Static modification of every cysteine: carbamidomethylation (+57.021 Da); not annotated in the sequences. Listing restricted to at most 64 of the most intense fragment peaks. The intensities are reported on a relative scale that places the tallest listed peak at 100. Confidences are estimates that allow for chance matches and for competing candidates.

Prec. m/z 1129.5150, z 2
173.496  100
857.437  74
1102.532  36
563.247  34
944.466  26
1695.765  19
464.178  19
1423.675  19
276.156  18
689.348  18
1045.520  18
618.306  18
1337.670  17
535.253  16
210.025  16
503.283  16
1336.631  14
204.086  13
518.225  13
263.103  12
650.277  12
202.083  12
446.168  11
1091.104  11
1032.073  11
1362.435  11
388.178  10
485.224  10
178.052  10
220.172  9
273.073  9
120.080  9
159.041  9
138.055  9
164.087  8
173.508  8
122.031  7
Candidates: {"FDSNVSGQSSFGTSPAADNIEK": 0.99}
Monoisotopic mass: 2257.0135 Da; Error: +0.9 ppm; Intensity explained: 59%; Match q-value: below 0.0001; Protein's organism: Mus musculus; Measured neutral mass: 2257.015 Da; Order taken from the database: F1-D2, S3-N4, G7-Q8, S10-F11, P15-A16, N19-I20, E21-K22
Annotated peaks: 276.16 (y2 +EK) | 503.28 (y4 +NI) | 618.31 (y5 +D) | 689.35 (y6 +A) | 857.44 (y8 +PA) | 944.47 (y9 +S) | 1045.52 (y10 +T) | 1102.53 (y11 +G) | 1336.63 (y13 +SF) | 1423.68 (y14 +S) | 1695.77 (y17 +SGQ) | 263.10 (b2 +FD) | 464.18 (b4 +SN) | 563.25 (b5 +V) | 650.28 (b6 +S) | 446.17 (b4-18) | 535.25 (a5) | 202.08 (internal SN) | 120.08 (Imm-F)

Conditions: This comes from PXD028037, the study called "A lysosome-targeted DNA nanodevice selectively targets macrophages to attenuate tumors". Derived from Mus musculus. Enzyme: trypsin. Spectra were acquired by HCD fragmentation; the instrument was Orbitrap Fusion Lumos.